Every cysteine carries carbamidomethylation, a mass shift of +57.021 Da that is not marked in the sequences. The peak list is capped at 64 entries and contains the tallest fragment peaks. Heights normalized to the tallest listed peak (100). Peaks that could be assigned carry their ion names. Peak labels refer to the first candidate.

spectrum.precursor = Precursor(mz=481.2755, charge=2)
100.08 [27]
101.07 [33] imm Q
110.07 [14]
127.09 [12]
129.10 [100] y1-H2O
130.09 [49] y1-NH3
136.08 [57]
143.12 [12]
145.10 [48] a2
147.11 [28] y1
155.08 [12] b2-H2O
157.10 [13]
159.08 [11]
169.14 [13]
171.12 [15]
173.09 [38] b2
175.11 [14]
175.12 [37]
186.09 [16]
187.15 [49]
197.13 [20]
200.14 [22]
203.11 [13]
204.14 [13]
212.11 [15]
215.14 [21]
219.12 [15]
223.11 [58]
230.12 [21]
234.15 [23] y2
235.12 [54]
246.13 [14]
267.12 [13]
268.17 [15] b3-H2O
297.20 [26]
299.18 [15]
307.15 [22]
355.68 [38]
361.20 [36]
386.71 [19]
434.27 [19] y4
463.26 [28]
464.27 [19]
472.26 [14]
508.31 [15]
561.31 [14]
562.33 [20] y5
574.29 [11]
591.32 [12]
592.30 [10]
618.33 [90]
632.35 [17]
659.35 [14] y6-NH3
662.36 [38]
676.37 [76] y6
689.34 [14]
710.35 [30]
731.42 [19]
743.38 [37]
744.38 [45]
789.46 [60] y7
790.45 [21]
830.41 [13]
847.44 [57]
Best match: ATLNQSLSK (prob. 0.99)
PTMs: none | Theoretical neutral mass: 960.5240 Da | Error: +12.9 ppm | Intensity explained: 30% | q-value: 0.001 | Precursor neutral mass: 960.536 Da | Specificity: one end was not made by the enzyme

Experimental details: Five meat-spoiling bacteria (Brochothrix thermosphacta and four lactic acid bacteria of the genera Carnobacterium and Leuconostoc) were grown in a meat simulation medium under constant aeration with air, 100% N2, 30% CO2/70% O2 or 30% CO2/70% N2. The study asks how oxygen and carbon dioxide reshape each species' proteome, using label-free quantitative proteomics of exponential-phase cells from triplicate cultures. Conditions of this sample: material: bacterial cells; medium: meat simulation medium; time: exponential growth phase. Peptides were produced with trypsin as the protease. The mass spectrometer used was Q Exactive HF-X, with HCD as the fragmentation method.